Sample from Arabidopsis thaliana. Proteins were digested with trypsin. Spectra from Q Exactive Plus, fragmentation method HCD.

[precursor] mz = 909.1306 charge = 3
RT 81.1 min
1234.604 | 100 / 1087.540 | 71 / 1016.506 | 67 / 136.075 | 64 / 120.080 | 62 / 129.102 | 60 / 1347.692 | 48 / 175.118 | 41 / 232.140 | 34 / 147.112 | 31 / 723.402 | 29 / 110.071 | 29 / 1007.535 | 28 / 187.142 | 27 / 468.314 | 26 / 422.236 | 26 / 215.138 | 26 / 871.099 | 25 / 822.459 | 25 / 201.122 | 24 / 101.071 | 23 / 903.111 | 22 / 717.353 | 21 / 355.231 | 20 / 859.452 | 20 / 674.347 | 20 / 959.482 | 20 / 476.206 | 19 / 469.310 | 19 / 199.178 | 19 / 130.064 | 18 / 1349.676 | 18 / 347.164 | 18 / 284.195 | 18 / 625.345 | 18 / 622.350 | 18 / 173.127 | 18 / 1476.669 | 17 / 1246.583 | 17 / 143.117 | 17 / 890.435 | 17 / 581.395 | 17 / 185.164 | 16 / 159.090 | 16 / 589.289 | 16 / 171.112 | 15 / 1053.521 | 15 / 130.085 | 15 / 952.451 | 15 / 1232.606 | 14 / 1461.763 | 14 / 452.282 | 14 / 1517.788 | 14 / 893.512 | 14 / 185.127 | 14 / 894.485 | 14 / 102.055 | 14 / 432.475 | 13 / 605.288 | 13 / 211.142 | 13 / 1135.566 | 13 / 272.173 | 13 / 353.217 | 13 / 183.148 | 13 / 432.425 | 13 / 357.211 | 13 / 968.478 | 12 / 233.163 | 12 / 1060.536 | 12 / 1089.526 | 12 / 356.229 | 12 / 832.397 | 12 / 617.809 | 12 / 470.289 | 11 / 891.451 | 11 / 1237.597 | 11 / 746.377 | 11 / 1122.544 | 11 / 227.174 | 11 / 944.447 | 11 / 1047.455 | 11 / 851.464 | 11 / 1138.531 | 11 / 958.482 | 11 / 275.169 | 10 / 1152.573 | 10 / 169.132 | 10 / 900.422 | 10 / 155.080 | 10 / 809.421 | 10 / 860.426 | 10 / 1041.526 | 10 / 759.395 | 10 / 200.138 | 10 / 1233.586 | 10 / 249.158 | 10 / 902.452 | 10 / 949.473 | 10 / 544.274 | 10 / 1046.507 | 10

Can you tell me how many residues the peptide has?
Length: 24 residues.

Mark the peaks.
1087.540 -> b20-NH3²⁺ | 120.080 -> imm(F) | 129.102 -> y1-H2O | 147.112 -> y1 | 723.402 -> y6 | 110.071 -> imm(H) | 1007.535 -> y9 | 422.236 -> y3 | 822.459 -> y7 | 101.071 -> imm(Q) | 903.111 -> p-H2O³⁺ | 859.452 -> b8 | 625.345 -> y10²⁺ | 622.350 -> y5 | 1476.669 -> b14 | 1246.583 -> b12 | 890.435 -> y15²⁺ | 130.085 -> y1-NH3 | 952.451 -> b17²⁺ | 1461.763 -> y12-H2O | 893.512 -> y8 | 102.055 -> imm(E) | 1060.536 -> b10 | 746.377 -> b7 | 275.169 -> y2 | 1152.573 -> b21²⁺

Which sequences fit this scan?
  (-17.03)-QVIVDHALSNGETEK(+114.04)NAVTSIFQK	0.99

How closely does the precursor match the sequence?
The mass error is -0.7 ppm, as the calculated m/z is 909.1312.

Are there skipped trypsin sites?
Zero missed sites.

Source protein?
Phenylalanine ammonia-lyase 2 (PAL2, P45724), residues 596 to 619; the same sequence is also encoded elsewhere (other genes: 2).